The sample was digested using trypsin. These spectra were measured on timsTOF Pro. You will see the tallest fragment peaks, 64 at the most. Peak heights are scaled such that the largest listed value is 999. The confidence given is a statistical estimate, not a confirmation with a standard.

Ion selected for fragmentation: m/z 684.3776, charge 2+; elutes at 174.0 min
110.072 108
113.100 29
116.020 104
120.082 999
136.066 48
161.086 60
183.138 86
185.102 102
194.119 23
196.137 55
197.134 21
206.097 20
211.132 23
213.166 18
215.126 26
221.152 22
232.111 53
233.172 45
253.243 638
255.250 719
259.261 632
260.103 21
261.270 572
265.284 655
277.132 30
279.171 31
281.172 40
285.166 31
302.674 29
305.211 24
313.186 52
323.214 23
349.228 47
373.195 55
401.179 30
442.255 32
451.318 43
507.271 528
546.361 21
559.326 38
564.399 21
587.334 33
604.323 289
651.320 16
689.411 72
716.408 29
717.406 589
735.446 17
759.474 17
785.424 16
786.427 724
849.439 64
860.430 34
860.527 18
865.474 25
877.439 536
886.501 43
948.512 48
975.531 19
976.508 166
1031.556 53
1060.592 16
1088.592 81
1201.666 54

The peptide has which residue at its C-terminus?
Leucine or isoleucine, symbol L/I.

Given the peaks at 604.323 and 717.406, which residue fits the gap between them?
Gap of 113.083 observed, consistent with residue mass 113.084 for leucine or isoleucine (L/I).

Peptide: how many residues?
A total of 9 residues.

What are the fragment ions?
279.171 [y(2) +FL], 507.271 [b(2) +[TMTpro]-SD], 604.323 [b(3) +P], 717.406 [b(4) +L], 877.439 [b(5) +C[Carbamidomethyl]], 976.508 [b(6) +V], 689.411 [a(4)], 849.439 [a(5)], 948.512 [a(6)], 120.082 [imm(F)], 305.211 [tag ion]

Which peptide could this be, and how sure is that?
[TMTpro]-SDPLC[Carbamidomethyl]VLFL [0.95]